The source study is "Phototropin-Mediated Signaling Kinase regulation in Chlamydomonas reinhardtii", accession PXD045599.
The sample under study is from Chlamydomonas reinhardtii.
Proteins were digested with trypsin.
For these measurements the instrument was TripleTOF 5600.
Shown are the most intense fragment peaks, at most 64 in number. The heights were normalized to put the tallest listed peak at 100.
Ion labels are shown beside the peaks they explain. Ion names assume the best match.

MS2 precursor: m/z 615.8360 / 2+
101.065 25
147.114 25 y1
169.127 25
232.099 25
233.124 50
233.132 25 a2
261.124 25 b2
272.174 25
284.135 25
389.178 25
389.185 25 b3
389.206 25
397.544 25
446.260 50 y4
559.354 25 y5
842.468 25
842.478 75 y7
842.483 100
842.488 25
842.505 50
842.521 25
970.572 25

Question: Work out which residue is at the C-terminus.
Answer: The residue is lysine (K).

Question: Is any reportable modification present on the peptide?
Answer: Yes. Modification entry: oxidation on M1.

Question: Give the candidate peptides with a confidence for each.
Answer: M(+15.99)LQPWILGEK, almost certain, 99%